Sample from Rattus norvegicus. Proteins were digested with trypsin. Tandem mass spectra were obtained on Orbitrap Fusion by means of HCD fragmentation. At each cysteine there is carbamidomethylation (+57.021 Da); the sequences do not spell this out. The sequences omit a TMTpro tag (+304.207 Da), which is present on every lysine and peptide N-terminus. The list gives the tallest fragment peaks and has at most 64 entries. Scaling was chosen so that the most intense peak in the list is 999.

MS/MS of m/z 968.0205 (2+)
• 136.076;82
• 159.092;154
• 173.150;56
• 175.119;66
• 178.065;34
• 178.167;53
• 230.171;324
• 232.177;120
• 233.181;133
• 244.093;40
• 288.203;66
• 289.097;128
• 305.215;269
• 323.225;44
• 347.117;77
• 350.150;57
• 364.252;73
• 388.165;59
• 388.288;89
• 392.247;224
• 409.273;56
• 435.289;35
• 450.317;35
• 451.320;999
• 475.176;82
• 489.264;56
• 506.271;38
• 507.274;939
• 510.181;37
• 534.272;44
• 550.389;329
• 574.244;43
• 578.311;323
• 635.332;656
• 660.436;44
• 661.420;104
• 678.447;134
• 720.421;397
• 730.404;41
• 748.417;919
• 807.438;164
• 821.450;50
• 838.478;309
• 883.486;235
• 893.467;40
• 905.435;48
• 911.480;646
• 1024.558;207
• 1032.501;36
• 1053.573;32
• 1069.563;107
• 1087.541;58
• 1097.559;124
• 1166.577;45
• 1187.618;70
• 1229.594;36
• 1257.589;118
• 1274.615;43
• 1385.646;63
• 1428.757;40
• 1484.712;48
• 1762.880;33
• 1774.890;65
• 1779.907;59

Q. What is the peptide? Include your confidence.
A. SDAGLYWCQVK (prob. 99%)

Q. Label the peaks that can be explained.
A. 136.08 (imm. Y), 159.09 (imm. W), 244.09 (DAG internal), 289.10 (CQ internal), 305.22 (tag ion), 347.12 (WC internal), 350.15 (YW internal), 364.25 (a1), 388.17 (CQV internal), 392.25 (b1), 451.32 (y1), 475.18 (WCQ internal), 489.26 (b2-18), 507.27 (b2), 510.18 (YWC internal), 550.39 (y2), 574.24 (WCQV internal), 578.31 (b3), 635.33 (b4), 660.44 (y3-18), 661.42 (y3-17), 678.45 (y3), 720.42 (a5), 730.40 (b5-18), 748.42 (b5), 821.45 (y4-17), 838.48 (y4), 883.49 (a6), 893.47 (b6-18), 911.48 (b6), 1024.56 (y5), 1069.56 (a7), 1097.56 (b7), 1187.62 (y6), 1229.59 (a8), 1257.59 (b8), 1385.65 (b9), 1428.76 (y9), 1484.71 (b10)